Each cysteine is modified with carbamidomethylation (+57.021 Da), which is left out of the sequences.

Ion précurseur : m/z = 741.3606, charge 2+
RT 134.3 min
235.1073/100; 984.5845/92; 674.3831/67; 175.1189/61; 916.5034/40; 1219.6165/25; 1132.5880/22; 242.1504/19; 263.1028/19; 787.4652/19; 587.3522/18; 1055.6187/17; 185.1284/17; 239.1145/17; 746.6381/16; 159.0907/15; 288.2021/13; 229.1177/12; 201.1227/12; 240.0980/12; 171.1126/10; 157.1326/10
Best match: DFSSEEISAEVLR, 0.99
PTMs: none
Chemical formula: C63H100N16O25
Calculated mass: 1480.7046 Da
Measured neutral mass: 1480.707 Da
Peak assignments:
ion	m/z
a2	235.1073
y6	674.3831
y1	175.1189
y8	916.5034
y11	1219.6165
y10	1132.5880
b2	263.1028
y7	787.4652
y5	587.3522
y2	288.2021
int EV	229.1177
int IS	201.1227

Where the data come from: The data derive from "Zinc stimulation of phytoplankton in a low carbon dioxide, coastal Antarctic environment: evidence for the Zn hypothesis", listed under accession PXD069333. The sample: organism: marine phytoplankton community (marine metagenome); material: seawater particulate biomass on GFF filter; setting: coastal Antarctic surface ocean, shipboard incubation. The digest was prepared with trypsin. Spectra from Orbitrap Fusion.